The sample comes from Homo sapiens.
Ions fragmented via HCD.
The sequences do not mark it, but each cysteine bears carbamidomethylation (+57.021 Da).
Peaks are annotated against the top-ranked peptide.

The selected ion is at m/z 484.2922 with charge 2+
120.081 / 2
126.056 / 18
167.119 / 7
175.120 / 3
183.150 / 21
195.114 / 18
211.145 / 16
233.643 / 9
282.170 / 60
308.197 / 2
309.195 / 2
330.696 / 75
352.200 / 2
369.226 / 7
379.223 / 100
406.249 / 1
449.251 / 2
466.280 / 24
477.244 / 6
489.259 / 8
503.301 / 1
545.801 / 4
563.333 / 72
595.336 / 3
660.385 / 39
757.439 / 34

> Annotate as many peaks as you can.
175.120 -> y1, 369.226 -> y3, 466.280 -> y4, 233.643 -> y4 2+, 563.333 -> y5, 282.170 -> y5 2+, 660.385 -> y6, 330.696 -> y6 2+, 757.439 -> y7, 379.223 -> y7 2+, 211.145 -> b2, 308.197 -> b3, 352.200 -> y3-NH3, 449.251 -> y4-NH3, 183.150 -> a2, 167.119 -> PP-CO internal, 195.114 -> PP internal

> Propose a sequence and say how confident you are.
LPPPPPPPR (prob. 99%)